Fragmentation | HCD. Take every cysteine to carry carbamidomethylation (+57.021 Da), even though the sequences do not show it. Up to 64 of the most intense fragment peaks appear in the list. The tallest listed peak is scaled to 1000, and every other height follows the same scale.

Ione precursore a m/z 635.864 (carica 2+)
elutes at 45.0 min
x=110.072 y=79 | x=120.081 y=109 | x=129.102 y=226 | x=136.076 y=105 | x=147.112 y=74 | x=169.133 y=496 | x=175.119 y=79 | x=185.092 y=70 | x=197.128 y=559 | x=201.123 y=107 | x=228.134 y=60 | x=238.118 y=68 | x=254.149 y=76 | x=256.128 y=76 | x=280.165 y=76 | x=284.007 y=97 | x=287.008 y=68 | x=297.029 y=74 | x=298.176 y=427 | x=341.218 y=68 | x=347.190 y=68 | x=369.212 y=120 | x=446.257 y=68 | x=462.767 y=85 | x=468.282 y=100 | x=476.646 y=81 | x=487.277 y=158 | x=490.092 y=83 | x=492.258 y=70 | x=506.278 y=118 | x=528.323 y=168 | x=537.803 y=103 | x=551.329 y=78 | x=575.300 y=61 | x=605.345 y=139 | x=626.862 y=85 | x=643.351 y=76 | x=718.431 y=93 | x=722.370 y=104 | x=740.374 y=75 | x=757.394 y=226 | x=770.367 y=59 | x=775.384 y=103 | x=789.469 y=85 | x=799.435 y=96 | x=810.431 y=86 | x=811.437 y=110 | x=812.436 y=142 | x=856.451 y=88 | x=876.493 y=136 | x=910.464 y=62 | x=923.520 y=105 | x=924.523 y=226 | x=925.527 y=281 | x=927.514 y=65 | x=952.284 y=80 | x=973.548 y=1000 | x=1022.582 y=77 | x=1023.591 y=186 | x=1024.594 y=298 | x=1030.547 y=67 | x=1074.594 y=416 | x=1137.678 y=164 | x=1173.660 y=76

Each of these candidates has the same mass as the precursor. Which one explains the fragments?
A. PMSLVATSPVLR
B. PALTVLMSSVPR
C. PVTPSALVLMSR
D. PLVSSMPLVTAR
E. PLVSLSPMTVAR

PVTPSALVLMSR, option C. Matching b and y ions: 2 for A, 2 for B, 13 for C, 3 for D and 2 for E.

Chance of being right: 99%
Marked peaks:
m/z 175.119: y1
m/z 506.278: y4
m/z 605.345: y5
m/z 718.431: y6
m/z 789.469: y7
m/z 876.493: y8
m/z 973.548: y9
m/z 487.277: y9 2+
m/z 1074.594: y10
m/z 537.803: y10 2+
m/z 1173.660: y11
m/z 197.128: b2
m/z 298.176: b3
m/z 280.165: b3-H2O
m/z 169.133: a2
m/z 626.862: parent-H2O 2+
m/z 185.092: PS internal
m/z 201.123: VT internal
m/z 238.118: PSA-H2O internal
m/z 256.128: PSA internal
m/z 369.212: PSAL internal
m/z 468.282: PSALV internal